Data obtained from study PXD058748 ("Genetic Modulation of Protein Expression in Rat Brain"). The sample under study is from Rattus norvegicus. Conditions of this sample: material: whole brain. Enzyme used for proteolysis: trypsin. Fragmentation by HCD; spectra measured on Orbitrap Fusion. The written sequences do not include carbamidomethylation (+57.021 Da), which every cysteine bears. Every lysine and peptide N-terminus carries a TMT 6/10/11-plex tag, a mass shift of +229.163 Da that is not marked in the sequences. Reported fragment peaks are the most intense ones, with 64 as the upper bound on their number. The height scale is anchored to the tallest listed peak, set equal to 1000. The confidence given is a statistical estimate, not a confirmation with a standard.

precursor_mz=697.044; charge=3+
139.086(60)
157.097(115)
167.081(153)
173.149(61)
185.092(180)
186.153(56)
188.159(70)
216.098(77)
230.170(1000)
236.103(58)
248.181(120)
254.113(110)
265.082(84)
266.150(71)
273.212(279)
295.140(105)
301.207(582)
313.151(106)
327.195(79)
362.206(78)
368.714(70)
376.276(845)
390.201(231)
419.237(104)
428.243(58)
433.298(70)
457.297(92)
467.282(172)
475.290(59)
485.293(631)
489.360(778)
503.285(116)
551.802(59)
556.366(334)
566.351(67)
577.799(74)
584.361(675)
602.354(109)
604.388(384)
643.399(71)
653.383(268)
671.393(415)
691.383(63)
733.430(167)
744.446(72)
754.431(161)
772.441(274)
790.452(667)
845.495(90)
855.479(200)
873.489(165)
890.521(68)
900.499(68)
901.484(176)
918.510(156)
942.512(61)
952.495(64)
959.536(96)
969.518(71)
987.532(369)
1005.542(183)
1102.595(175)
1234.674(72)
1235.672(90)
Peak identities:
y1: 376.276
y2: 489.360
y3: 604.388
y4: 733.430
y5: 790.452
y6: 918.510
y7: 1005.542
y8: 1102.595
y8^2: 551.802
b1: 301.207
b3: 485.293
b4: 584.361
b5: 671.393
b6: 772.441
b7: 873.489
b8: 987.532
y6-18: 900.499
y6-17: 901.484
b3-18: 467.282
b4-18: 566.351
b5-18: 653.383
b6-18: 754.431
b7-18: 855.479
b8-18: 969.518
a1: 273.212
a3: 457.297
a4: 556.366
a5: 643.399
a6: 744.446
a7: 845.495
a8: 959.536
int. PS-28: 157.097
int. PS-18: 167.081
int. PS: 185.092
int. TN: 216.098
int. TNP-18: 295.140
int. TNP: 313.151
intact tag: 230.170
Likeliest peptide: APSVSTTNPSQGEDLK
Posterior probability: 99%
Mods: only the fixed ones
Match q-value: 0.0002
Protein match: Neural cell adhesion molecule 1 (Ncam1, A0A8I6ACD2)
Organism: Rattus norvegicus